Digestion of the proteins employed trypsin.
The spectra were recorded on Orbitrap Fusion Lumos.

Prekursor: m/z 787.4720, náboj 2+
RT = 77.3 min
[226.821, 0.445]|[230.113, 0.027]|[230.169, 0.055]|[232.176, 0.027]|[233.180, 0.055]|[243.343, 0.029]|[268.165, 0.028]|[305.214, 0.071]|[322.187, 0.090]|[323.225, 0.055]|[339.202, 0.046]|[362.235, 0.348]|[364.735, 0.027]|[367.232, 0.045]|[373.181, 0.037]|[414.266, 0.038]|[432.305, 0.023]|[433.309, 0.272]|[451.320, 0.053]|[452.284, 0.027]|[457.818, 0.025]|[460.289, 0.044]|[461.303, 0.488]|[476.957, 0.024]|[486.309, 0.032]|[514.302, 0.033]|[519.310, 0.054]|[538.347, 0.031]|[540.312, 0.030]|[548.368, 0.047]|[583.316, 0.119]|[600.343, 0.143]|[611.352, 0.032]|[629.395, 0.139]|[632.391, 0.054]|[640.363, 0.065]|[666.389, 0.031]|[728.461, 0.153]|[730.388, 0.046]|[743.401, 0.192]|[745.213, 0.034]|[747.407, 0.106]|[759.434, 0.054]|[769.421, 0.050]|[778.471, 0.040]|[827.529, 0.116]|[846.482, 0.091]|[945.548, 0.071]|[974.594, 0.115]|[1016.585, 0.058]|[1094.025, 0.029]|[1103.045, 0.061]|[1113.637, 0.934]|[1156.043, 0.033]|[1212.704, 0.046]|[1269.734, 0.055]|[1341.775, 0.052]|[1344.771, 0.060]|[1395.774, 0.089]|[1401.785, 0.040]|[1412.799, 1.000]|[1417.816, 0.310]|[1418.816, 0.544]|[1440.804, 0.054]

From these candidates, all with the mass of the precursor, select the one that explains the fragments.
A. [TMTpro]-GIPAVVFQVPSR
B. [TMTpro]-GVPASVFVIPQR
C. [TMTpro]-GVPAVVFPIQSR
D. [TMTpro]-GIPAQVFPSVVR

C, namely [TMTpro]-GVPAVVFPIQSR.

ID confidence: 99%
Fragment matches:
268.165  VPA internal
305.214  tag ion
339.202  PIQ internal
362.235  b1
367.232  VPAV internal
373.181  y3-NH3
433.309  a2
461.303  b2
514.302  PAVVF internal
583.316  y5-NH3
600.343  y5
611.352  PAVVFP internal
629.395  b4
728.461  b5
730.388  y6-NH3
747.407  y6
778.471  p-H2O 2+
827.529  b6
846.482  y7
945.548  y8
974.594  b7
1016.585  y9
1113.637  y10
1212.704  y11